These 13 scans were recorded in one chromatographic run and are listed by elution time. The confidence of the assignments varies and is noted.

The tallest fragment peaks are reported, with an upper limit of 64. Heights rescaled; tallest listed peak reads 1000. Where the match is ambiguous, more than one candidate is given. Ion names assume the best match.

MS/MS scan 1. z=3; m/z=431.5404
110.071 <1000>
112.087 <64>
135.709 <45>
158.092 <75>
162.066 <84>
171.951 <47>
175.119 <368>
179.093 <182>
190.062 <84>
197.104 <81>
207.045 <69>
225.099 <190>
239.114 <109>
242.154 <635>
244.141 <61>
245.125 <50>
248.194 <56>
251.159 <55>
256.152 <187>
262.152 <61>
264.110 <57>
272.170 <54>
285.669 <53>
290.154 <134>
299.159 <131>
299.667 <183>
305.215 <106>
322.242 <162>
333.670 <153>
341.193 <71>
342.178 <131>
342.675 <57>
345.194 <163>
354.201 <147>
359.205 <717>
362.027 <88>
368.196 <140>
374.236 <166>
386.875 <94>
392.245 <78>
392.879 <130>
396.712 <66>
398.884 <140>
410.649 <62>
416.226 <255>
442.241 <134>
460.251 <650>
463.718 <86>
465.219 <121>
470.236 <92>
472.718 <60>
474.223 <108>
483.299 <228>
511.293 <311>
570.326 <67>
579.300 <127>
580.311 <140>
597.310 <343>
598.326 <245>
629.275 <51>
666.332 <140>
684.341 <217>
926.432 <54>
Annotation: 110.07 (Imm-H); 112.09 (Imm-R-NH3); 158.09 (y1-NH3); 175.12 (y1); 197.10 (int HS-CO); 225.10 (int HS); 239.11 (int HT); 244.14 (y2-H2O); 245.13 (y2-NH3); 256.15 (b2-H3PO4++); 262.15 (y2); 290.15 (y5-H2O++); 299.16 (y5++); 299.67 (b3-H3PO4++); 305.22 (tag ion); 333.67 (y6-H2O++); 341.19 (y3-H2O); 342.18 (y3-NH3); 342.68 (y6++); 359.21 (y3); 368.20 (b4-H3PO4++); 398.88 (precursor-H3PO4+++); 442.24 (y4-H2O); 460.25 (y4); 511.29 (b2-H3PO4); 579.30 (y5-H2O); 597.31 (y5); 598.33 (b3-H3PO4); 666.33 (y6-H2O); 684.34 (y6)
Best hit: [+304.2071]-S[+79.9663]HSHTPSR [95%]; [+304.2071]-SHS[+79.9663]HTPSR [5%]
The peaks do not settle the modification site.
Modified residues: a TMTpro tag on the N-terminus and phosphorylation on S1 | Molecular formula: C44[13C]7H83N16[15N]2O19P | Cleavages seen: 6 of 7

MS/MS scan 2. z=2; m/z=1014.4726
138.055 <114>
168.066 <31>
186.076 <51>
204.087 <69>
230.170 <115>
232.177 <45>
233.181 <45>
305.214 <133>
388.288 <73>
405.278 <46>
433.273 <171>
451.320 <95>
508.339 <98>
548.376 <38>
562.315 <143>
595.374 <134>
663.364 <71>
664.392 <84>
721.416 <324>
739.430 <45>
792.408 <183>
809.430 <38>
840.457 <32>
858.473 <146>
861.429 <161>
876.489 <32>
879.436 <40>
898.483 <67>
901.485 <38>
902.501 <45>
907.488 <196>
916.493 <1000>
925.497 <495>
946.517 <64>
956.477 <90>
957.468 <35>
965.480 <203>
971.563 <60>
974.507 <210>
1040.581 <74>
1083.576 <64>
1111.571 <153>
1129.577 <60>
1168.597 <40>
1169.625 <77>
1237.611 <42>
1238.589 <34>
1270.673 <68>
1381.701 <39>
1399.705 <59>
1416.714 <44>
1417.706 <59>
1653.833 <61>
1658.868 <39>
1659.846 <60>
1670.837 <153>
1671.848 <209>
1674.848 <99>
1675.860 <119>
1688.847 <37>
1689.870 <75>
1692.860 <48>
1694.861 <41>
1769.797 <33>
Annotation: 305.21 (tag ion); 405.28 (a1); 433.27 (b1); 451.32 (y1); 508.34 (y2); 562.32 (b2); 595.37 (y3); 663.36 (b3); 664.39 (y4-H3PO4); 721.42 (y5-H3PO4); 792.41 (b4); 858.47 (y6-H3PO4); 861.43 (b5-H3PO4); 965.48 (precursor-H3PO4++); 971.56 (y7-H3PO4); 974.51 (b6-H3PO4); 1111.57 (b7-H3PO4); 1168.60 (b8-H3PO4)
Best hit: [+304.2071]-QETES[+79.9663]LHGS[+79.9663]SGK[+304.2071] [98%]
Modified residues: a TMTpro tag on the N-terminus, phosphorylation on S5, phosphorylation on S9 and a TMTpro tag on K12 | Molecular formula: C66[13C]14H134N18[15N]4O34P2 | Cleavages seen: 7 of 11

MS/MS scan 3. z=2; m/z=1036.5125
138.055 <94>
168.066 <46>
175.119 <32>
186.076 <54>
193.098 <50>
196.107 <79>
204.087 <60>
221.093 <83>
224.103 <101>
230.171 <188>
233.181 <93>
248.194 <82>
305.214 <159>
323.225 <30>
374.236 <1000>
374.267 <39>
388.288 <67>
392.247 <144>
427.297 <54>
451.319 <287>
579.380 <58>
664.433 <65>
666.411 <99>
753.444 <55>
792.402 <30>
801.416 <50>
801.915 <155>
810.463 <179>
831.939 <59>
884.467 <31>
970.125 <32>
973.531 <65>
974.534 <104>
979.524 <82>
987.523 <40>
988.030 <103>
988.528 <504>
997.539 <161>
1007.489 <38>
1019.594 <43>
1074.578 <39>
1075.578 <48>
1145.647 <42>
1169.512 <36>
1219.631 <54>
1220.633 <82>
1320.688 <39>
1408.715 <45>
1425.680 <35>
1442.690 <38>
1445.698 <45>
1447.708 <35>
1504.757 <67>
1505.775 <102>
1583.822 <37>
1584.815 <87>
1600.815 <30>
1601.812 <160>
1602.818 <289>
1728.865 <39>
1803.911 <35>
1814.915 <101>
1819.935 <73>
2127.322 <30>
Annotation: 305.21 (tag ion); 451.32 (y1); 579.38 (y2); 666.41 (y3); 753.44 (y4); 792.40 (y13-NH3++); 810.46 (y5); 973.53 (y6); 987.52 (precursor-H3PO4++); 1074.58 (y7); 1075.58 (y7 13C); 1600.82 (y13)
Best hit: [+304.2071]-S[+79.9663]PPSTGSTYGSSQK[+304.2071] [50%]; [+304.2071]-SPPS[+79.9663]TGSTYGSSQK[+304.2071] [20%]; [+304.2071]-SPPST[+79.9663]GSTYGSSQK[+304.2071] [10%]; [+304.2071]-SPPSTGS[+79.9663]TYGSSQK[+304.2071] [10%]
The peaks do not settle the modification site.

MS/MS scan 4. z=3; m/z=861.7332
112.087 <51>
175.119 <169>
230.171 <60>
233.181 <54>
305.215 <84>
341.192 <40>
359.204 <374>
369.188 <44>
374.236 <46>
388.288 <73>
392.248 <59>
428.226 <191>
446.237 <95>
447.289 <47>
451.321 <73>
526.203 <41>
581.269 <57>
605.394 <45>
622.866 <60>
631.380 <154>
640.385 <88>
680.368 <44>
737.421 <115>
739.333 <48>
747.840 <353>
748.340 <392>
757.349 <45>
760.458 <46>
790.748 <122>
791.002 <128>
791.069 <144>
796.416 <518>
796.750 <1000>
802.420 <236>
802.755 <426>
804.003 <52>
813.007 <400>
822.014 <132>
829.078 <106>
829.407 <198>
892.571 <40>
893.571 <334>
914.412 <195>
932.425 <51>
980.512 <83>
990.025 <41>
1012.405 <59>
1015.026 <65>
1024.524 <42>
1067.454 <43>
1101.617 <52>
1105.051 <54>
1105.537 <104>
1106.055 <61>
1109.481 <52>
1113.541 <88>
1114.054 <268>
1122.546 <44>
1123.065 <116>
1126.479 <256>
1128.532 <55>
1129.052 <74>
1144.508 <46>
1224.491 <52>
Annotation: 112.09 (Imm-R-NH3); 175.12 (y1); 305.22 (tag ion); 341.19 (y3-H2O); 359.20 (y3); 369.19 (int PRD); 392.25 (b1); 428.23 (y4-H3PO4); 447.29 (b3-H3PO4++); 526.20 (y4); 581.27 (int PRDPD); 631.38 (b6-H3PO4++); 680.37 (b6++); 737.42 (b8-H3PO4++); 747.84 (y13-H3PO4++); 748.34 (y13-H3PO4++ 13C); 829.08 (precursor-H3PO4+++); 829.41 (precursor-H3PO4+++ 13C); 893.57 (b3-H3PO4); 914.41 (y8-H3PO4); 980.51 (b12-H3PO4++); 1012.41 (y8); 1126.48 (y10-H3PO4)
Best hit: [+304.2071]-SK[+304.2071]S[+79.9663]PRDPDANWDS[+79.9663]PSR [98%]
Modified residues: a TMTpro tag on the N-terminus, a TMTpro tag on K2, phosphorylation on S3 and phosphorylation on S13 | Molecular formula: C91[13C]14H167N27[15N]4O40P2 | Cleavages seen: 6 of 15

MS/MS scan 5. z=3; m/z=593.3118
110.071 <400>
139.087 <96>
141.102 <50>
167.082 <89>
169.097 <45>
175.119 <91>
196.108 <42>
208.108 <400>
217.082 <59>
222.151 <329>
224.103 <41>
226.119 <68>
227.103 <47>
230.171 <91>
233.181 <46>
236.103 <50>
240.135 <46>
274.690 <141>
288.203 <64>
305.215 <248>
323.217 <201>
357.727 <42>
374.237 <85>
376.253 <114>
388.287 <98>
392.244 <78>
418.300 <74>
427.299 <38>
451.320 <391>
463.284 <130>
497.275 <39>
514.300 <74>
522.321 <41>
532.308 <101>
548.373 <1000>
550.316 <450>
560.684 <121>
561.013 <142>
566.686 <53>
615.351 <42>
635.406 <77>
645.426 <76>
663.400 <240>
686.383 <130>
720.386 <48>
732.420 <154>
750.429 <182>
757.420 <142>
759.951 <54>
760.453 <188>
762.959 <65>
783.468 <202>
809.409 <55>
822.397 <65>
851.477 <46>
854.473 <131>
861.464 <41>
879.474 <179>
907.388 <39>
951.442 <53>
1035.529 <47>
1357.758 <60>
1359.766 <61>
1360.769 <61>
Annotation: 217.08 (int SE); 274.69 (y2++); 305.22 (tag ion); 323.22 (y3++); 357.73 (y4-H3PO4++); 376.25 (b1); 451.32 (y1); 463.28 (b2); 522.32 (a3); 532.31 (b3-H2O); 548.37 (y2); 550.32 (b3); 635.41 (a4); 645.43 (y3); 663.40 (b4); 732.42 (b5-H2O); 750.43 (b5); 851.48 (a6); 861.46 (b6-H2O); 879.47 (b6); 1035.53 (b8-H3PO4)
Best hit: [+304.2071]-ASSLSESS[+79.9663]PPK[+304.2071] [95%]
Modified residues: a TMTpro tag on the N-terminus, phosphorylation on S8 and a TMTpro tag on K11 | Molecular formula: C61[13C]14H127N14[15N]4O28P | Cleavages seen: 9 of 10

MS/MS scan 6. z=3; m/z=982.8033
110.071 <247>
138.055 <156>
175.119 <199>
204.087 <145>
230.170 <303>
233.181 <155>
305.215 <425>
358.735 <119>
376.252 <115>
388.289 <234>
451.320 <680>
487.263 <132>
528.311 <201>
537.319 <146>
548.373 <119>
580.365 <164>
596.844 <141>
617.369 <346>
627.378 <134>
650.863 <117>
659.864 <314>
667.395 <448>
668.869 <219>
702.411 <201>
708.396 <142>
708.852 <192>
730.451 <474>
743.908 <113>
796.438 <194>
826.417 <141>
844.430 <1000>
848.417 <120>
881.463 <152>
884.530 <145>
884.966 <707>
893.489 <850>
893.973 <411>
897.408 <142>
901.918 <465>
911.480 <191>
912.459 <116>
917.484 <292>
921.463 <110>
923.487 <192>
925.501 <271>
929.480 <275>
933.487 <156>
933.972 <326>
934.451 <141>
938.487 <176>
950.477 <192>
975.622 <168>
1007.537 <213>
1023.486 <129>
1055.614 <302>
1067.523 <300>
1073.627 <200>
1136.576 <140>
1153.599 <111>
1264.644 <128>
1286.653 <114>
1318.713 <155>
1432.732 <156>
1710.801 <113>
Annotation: 110.07 (Imm-H); 305.22 (tag ion); 451.32 (y1); 528.31 (b7-H3PO4++); 580.37 (y2); 596.84 (b8-H3PO4++); 617.37 (b3-H3PO4); 667.40 (y3); 708.85 (b10-H3PO4++); 730.45 (b4-H3PO4); 796.44 (y4); 848.42 (y13-H3PO4++); 893.49 (y5); 897.41 (y13++); 1007.54 (y6); 1055.61 (b7-H3PO4); 1136.58 (y7); 1153.60 (b7); 1264.64 (y8); 1432.73 (y10)
Best hit: [+304.2071]-RSS[+79.9663]LPLDHGS[+79.9663]PAQENPESEK[+304.2071] [60%]; [+304.2071]-RS[+79.9663]SLPLDHGS[+79.9663]PAQENPESEK[+304.2071] [40%]
The peaks do not settle the modification site.

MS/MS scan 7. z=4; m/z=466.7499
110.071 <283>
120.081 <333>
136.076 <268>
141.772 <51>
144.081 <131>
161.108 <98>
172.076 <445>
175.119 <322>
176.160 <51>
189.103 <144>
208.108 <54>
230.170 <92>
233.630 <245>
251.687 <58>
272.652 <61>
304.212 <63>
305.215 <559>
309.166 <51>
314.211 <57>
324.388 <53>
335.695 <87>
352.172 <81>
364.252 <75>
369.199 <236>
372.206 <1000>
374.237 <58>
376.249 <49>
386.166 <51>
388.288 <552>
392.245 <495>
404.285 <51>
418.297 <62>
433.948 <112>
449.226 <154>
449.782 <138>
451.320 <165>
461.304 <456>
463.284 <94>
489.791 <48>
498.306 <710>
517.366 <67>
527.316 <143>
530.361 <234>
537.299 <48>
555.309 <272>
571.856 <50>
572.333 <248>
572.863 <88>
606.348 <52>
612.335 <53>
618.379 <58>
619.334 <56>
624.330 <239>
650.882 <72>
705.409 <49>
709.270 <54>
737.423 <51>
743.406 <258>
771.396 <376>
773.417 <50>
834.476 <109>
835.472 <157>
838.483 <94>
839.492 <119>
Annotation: 110.07 (Imm-H); 120.08 (Imm-F); 136.08 (Imm-Y); 175.12 (y1); 233.63 (y4++); 305.22 (tag ion); 352.17 (y3-NH3); 364.25 (a1); 369.20 (y3); 392.25 (b1); 449.23 (y4-NH3); 449.78 (y5++); 489.79 (y6-NH3++); 498.31 (y6++); 527.32 (a2); 530.36 (int PK[+304.2071]); 537.30 (b2-H2O); 555.31 (b2); 606.35 (y8-H3PO4++); 624.33 (b3-H3PO4); 650.88 (b6-H3PO4++); 771.40 (b4-H3PO4)
Best hit: [+304.2071]-SYS[+79.9663]FPK[+304.2071]PGHR [99%]
Modified residues: a TMTpro tag on the N-terminus, phosphorylation on S3 and a TMTpro tag on K6 | Molecular formula: C70[13C]14H129N18[15N]4O23P | Cleavages seen: 7 of 9

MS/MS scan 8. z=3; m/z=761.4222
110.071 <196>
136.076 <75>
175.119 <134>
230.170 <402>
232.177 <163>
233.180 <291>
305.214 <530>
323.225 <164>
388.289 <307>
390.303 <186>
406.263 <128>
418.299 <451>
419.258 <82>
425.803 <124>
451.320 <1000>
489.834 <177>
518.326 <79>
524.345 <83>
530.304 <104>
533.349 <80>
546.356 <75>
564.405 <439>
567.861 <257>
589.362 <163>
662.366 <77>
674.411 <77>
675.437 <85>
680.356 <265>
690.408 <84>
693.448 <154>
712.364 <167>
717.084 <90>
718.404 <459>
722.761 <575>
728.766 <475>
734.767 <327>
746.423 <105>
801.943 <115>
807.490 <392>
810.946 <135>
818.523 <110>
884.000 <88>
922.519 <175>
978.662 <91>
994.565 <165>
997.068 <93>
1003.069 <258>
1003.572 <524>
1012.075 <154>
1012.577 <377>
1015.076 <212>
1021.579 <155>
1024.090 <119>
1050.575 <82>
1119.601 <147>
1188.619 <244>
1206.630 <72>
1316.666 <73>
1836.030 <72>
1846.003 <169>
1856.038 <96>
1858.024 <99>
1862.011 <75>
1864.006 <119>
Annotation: 305.21 (tag ion); 390.30 (a1); 418.30 (b1); 425.80 (b2++); 451.32 (y1); 489.83 (b3++); 524.35 (b4-H2O++); 533.35 (b4++); 564.41 (y2); 567.86 (b5-H3PO4++); 675.44 (y3-H2O); 693.45 (y3); 728.77 (precursor-H3PO4+++); 746.42 (b8-H3PO4++); 807.49 (y4); 810.95 (b9-H3PO4++); 884.00 (y10-H3PO4++); 922.52 (y5); 978.66 (b3); 1050.58 (y6); 1119.60 (y7-H3PO4); 1206.63 (y8-H3PO4)
Best hit: [+304.2071]-IK[+304.2071]QSS[+79.9663]QDNELK[+304.2071] [85%]; [+304.2071]-IK[+304.2071]QS[+79.9663]SQDNELK[+304.2071] [15%]
The peaks do not settle the modification site.
Modified residues: a TMTpro tag on the N-terminus, a TMTpro tag on K2, phosphorylation on S5 and a TMTpro tag on K11 | Molecular formula: C77[13C]21H168N19[15N]6O33P | Cleavages seen: 10 of 10

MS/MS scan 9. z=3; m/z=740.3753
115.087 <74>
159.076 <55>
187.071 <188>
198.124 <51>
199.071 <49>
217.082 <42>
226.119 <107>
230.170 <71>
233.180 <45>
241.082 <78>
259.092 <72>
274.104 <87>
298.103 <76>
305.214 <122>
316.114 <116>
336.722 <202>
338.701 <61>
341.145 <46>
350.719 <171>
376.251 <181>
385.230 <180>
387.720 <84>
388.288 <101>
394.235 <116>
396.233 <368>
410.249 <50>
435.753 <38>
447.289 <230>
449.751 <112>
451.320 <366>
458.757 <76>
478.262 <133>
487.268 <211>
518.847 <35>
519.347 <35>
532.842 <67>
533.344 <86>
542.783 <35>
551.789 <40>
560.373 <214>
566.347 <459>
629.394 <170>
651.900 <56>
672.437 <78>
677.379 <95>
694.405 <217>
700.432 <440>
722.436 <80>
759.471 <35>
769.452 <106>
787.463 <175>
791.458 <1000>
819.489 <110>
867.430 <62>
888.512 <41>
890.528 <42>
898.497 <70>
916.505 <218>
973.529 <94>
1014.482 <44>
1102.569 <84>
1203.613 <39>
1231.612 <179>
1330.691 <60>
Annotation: 159.08 (int AS); 187.07 (int EG); 198.12 (int PQ-CO); 199.07 (int SE-H2O); 217.08 (int SE); 226.12 (int PQ); 241.08 (int EE-H2O); 259.09 (int EE); 274.10 (int SEG); 298.10 (int EGE-H2O); 305.21 (tag ion); 316.11 (int EGE); 338.70 (y3-H2O++); 341.15 (int PQD); 376.25 (b1); 387.72 (y4-NH3++); 396.23 (y4++); 447.29 (b2); 451.32 (y1); 560.37 (b3); 566.35 (y2); 629.39 (b4-H3PO4); 677.38 (y3-NH3); 694.41 (y3); 700.43 (b5-H3PO4); 787.46 (b6-H3PO4); 791.46 (y4); 867.43 (b6-H2O); 890.53 (y5); 916.51 (b7-H3PO4); 973.53 (b8-H3PO4); 1014.48 (b7); 1102.57 (b9-H3PO4); 1231.61 (b10-H3PO4); 1330.69 (b11-H3PO4)
Best hit: [+304.2071]-AALS[+79.9663]ASEGEEVPQDK[+304.2071] [99%]
Modified residues: a TMTpro tag on the N-terminus, phosphorylation on S4 and a TMTpro tag on K15 | Molecular formula: C79[13C]14H154N19[15N]4O36P | Cleavages seen: 9 of 14

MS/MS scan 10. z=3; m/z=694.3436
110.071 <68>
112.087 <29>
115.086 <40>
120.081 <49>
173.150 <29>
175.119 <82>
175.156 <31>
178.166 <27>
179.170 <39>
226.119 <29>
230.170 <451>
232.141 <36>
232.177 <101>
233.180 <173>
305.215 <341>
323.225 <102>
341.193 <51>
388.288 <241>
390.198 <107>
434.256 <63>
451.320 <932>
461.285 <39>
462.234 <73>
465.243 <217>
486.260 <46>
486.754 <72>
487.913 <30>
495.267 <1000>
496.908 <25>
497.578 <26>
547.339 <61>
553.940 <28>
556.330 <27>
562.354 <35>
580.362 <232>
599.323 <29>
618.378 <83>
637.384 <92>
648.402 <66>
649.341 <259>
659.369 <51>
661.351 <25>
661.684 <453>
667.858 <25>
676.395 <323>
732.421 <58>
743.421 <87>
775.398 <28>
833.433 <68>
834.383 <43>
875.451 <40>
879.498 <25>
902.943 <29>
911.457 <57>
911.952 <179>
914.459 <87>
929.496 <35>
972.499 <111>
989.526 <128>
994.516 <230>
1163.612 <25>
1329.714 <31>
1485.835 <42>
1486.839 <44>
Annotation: 112.09 (Imm-R-NH3); 120.08 (Imm-F); 175.12 (y1); 232.14 (y2); 305.22 (tag ion); 341.19 (int PSR); 434.26 (b1); 495.27 (y5-H3PO4); 547.34 (b2); 618.38 (b3); 649.34 (y7-H3PO4); 661.68 (precursor-H3PO4+++); 667.86 (b9++); 732.42 (b4); 775.40 (y15-H3PO4++); 833.43 (b13-NH3++); 879.50 (b5); 989.53 (y10-H3PO4); 994.52 (b6)
Best hit: [+304.2071]-ELANFDPSRPGPPS[+79.9663]GR [90%]; [+304.2071]-ELANFDPS[+79.9663]RPGPPSGR [5%]
The peaks do not settle the modification site.
Modified residues: a TMTpro tag on the N-terminus and phosphorylation on S14 | Molecular formula: C81[13C]7H139N24[15N]2O30P | Cleavages seen: 9 of 15

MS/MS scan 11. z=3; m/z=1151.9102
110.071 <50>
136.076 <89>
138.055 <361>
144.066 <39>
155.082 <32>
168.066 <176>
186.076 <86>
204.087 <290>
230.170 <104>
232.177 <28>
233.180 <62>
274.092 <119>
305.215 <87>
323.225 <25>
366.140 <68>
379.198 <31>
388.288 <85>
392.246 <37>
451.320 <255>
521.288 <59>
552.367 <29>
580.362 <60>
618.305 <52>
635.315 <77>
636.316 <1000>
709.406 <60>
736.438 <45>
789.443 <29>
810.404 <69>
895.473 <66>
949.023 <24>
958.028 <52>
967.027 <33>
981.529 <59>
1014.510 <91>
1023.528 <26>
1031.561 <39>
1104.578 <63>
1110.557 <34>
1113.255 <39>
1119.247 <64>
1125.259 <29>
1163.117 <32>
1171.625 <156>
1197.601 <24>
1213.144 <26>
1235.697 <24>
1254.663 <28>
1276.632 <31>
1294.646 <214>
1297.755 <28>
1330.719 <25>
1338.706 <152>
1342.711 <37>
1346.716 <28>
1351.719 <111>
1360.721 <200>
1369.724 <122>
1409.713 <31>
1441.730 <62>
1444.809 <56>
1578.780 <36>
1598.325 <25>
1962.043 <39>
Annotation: 110.07 (Imm-H); 305.22 (tag ion); 392.25 (b1); 451.32 (y1); 521.29 (b2); 580.36 (y2); 618.31 (b3-H2O); 636.32 (b3); 709.41 (y3); 895.47 (y5); 958.03 (b15-H3PO4++); 1014.51 (b7-H3PO4); 1023.53 (y6); 1031.56 (b16-H3PO4++); 1110.56 (y7); 1119.25 (precursor-H3PO4+++); 1163.12 (y18-NH3++); 1171.63 (y18++); 1197.60 (y8); 1213.14 (y19-H3PO4++); 1276.63 (y9-H2O); 1294.65 (y9); 1360.72 (y22-H3PO4++); 1409.71 (y22++); 1578.78 (y11)
Best hit: [+304.2071]-SEDPPTT[+79.9663]PIRGNLLHFPSSQGEEEK[+304.2071] [95%]
Modified residues: a TMTpro tag on the N-terminus, phosphorylation on T7 and a TMTpro tag on K25 | Molecular formula: C135[13C]14H236N35[15N]4O52P | Cleavages seen: 13 of 24

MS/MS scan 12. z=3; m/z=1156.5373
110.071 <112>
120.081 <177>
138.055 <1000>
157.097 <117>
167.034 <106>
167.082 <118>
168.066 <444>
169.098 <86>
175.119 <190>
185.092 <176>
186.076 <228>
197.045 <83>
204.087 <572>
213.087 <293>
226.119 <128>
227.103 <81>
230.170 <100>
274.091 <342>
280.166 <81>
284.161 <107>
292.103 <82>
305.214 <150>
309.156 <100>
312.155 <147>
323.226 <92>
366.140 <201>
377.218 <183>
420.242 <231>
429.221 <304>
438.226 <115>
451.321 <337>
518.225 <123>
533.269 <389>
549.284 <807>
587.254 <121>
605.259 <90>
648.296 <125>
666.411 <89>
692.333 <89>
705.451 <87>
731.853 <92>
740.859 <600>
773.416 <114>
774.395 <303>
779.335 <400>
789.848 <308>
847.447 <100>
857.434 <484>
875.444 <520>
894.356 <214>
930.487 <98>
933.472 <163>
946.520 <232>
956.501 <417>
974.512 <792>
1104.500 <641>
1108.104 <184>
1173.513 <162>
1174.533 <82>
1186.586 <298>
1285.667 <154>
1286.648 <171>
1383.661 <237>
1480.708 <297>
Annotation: 120.08 (Imm-F); 157.10 (int PS-CO); 167.08 (int PS-H2O); 175.12 (y1); 185.09 (int PS); 213.09 (int PD); 226.12 (int PQ); 227.10 (int EP); 284.16 (int VPS); 305.21 (tag ion); 312.16 (int VPD); 420.24 (b1); 518.23 (int PSFGE); 533.27 (y4); 549.28 (b2); 605.26 (int PSFGES); 648.30 (y5); 692.33 (y12-H3PO4++); 740.86 (y13-H3PO4++); 774.40 (b4); 779.34 (y6); 789.85 (y13++); 847.45 (a5); 857.43 (b5-H2O); 875.44 (b5); 894.36 (y7); 946.52 (a6); 956.50 (b6-H2O); 974.51 (b6); 1104.50 (y9); 1173.51 (y10-H3PO4); 1186.59 (b8); 1285.67 (b9); 1383.66 (y12-H3PO4); 1480.71 (y13-H3PO4)
Best hit: [+304.2071]-DEPQTVPDVPSFGESPPLS[+79.9663]PIDMDTQER [99%]
Modified residues: a TMTpro tag on the N-terminus and phosphorylation on S19 | Molecular formula: C140[13C]7H229N34[15N]2O56PS | Cleavages seen: 14 of 27

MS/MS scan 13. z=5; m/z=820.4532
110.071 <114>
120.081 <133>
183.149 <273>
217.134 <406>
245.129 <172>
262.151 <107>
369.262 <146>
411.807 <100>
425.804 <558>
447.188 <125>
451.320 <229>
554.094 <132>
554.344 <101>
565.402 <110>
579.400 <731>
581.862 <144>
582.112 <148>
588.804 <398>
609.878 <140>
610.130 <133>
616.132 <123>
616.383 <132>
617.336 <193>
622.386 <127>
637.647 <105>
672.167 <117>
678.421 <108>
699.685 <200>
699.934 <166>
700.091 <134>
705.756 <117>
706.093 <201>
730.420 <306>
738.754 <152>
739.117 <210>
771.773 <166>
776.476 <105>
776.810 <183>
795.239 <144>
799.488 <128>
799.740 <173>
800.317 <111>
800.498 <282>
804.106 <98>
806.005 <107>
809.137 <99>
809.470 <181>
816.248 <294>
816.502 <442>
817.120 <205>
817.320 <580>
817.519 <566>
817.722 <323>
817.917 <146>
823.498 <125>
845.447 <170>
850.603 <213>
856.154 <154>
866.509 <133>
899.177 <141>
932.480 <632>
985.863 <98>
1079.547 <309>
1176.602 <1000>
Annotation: 110.07 (Imm-H); 120.08 (Imm-F); 262.15 (y2); 369.26 (b1++); 425.80 (b2++); 447.19 (int PFSD); 579.40 (b5++); 588.80 (y10++); 617.34 (y5); 730.42 (y6); 809.14 (b16+++); 809.47 (b16+++ 13C); 845.45 (y7); 850.60 (b2); 932.48 (y8); 1079.55 (y9); 1176.60 (y10)
Best hit: [+304.2071]-K[+304.2071]LPPLPS[+79.9663]LTSQPHQVLASEPIPFSDLQQVSR [40%]; [+304.2071]-K[+304.2071]LPPLPSLTS[+79.9663]QPHQVLASEPIPFSDLQQVSR [20%]; [+304.2071]-K[+304.2071]LPPLPSLT[+79.9663]SQPHQVLASEPIPFSDLQQVSR [15%]; [+304.2071]-K[+304.2071]LPPLPSLTSQPHQVLAS[+79.9663]EPIPFSDLQQVSR [15%]
The peaks do not settle the modification site.

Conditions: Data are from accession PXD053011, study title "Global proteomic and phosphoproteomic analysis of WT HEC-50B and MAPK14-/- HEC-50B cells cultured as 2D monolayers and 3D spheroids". Organism of origin: Homo sapiens. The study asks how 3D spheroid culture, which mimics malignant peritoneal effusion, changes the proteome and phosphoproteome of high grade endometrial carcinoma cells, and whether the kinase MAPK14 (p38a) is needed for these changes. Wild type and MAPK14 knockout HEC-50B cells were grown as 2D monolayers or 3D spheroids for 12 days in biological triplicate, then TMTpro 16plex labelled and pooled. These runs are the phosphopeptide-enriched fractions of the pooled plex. CSK lysis, reduction/alkylation, LysC/trypsin digestion, TMTpro 16plex labelling, pooling, high pH reversed-phase fractionation, Fe-NTA phosphopeptide enrichment; nanoLC on Aurora C18, 100 min gradient, Orbitrap Exploris 480 turboTMTpro, HCD. Recorded for this sample: strain: HEC-50B; material: cells; time: 12 days culture; extract: phosphopeptides (Fe-NTA enrichment); mixed conditions: wild type and MAPK14 knockout, 2D monolayer and 3D spheroid; fraction: 4. Digestion protease: trypsin. The measurements used Orbitrap Exploris 480 as the mass spectrometer and HCD for fragmentation.